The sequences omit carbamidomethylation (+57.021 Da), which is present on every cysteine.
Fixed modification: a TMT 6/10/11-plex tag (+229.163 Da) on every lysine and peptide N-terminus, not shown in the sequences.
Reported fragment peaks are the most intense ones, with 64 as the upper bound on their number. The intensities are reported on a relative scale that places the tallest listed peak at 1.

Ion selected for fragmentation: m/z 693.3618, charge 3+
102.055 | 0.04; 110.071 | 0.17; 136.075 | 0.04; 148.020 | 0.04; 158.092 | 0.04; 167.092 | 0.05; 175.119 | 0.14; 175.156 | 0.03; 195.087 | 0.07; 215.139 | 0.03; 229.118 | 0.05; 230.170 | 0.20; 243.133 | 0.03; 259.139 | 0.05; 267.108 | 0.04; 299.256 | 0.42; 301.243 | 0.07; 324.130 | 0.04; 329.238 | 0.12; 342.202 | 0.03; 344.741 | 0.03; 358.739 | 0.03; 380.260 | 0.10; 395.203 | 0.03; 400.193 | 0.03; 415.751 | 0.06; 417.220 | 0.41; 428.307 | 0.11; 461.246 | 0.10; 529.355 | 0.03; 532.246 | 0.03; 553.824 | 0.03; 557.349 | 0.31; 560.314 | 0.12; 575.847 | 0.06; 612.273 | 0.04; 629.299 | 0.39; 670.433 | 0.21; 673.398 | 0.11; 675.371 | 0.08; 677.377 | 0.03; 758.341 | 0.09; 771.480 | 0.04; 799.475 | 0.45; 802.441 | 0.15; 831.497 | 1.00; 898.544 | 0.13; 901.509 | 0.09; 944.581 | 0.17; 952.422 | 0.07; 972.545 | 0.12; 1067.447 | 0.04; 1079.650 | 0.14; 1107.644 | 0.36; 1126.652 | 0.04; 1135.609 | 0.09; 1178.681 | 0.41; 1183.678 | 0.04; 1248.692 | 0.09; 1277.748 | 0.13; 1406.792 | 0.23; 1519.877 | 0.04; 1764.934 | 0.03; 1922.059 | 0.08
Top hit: VVELEVLDGHEPDGGQR, 99%
Precursor mass error: -0.3 ppm
Bonds covered: 14 of 16
Order not fixed by the main ion series: G14-Q16
Ion assignments:
102.055 | 0.04 [immonium E]; 110.071 | 0.17 [immonium H]; 136.075 | 0.04 [?]; 148.020 | 0.04 [?]; 158.092 | 0.04 [y1-NH3]; 167.092 | 0.05 [?]; 175.119 | 0.14 [y1]; 175.156 | 0.03 [?]; 195.087 | 0.07 [?]; 215.139 | 0.03 [?]; 229.118 | 0.05 [?]; 230.170 | 0.20 [cleaved tag]; 243.133 | 0.03 [?]; 259.139 | 0.05 [?]; 267.108 | 0.04 [?]; 299.256 | 0.42 [?]; 301.243 | 0.07 [a1]; 324.130 | 0.04 [int(GHE)]; 329.238 | 0.12 [b1]; 342.202 | 0.03 [int(VEL)]; 344.741 | 0.03 [?]; 358.739 | 0.03 [?]; 380.260 | 0.10 [?]; 395.203 | 0.03 [?]; 400.193 | 0.03 [y4-NH3]; 415.751 | 0.06 [?]; 417.220 | 0.41 [y4]; 428.307 | 0.11 [b2]; 461.246 | 0.10 [?]; 529.355 | 0.03 [a3]; 532.246 | 0.03 [y5]; 553.824 | 0.03 [?]; 557.349 | 0.31 [b3]; 560.314 | 0.12 [?]; 575.847 | 0.06 [?]; 612.273 | 0.04 [y6-NH3]; 629.299 | 0.39 [y6]; 670.433 | 0.21 [b4]; 673.398 | 0.11 [?]; 675.371 | 0.08 [?]; 677.377 | 0.03 [?]; 758.341 | 0.09 [y7]; 771.480 | 0.04 [a5]; 799.475 | 0.45 [b5]; 802.441 | 0.15 [?]; 831.497 | 1.00 [?]; 898.544 | 0.13 [b6]; 901.509 | 0.09 [?]; 944.581 | 0.17 [?]; 952.422 | 0.07 [y9]; 972.545 | 0.12 [?]; 1067.447 | 0.04 [y10]; 1079.650 | 0.14 [?]; 1107.644 | 0.36 [?]; 1126.652 | 0.04 [b8]; 1135.609 | 0.09 [?]; 1178.681 | 0.41 [?]; 1183.678 | 0.04 [b9]; 1248.692 | 0.09 [?]; 1277.748 | 0.13 [?]; 1406.792 | 0.23 [?]; 1519.877 | 0.04 [?]; 1764.934 | 0.03 [?]; 1922.059 | 0.08 [?]

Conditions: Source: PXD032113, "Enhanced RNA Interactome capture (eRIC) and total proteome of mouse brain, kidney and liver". The sample comes from Mus musculus. Ex vivo enhanced RNA interactome capture (eRIC) was used to define the RNA-bound proteomes of mouse brain, kidney and liver, comparing UV-crosslinked organ cryosections with non-crosslinked controls and with the total proteome input. Sample details: strain: C57BL/6J; genotype: wild type. Protease: trypsin. Mass spectrometer: Orbitrap Fusion Lumos.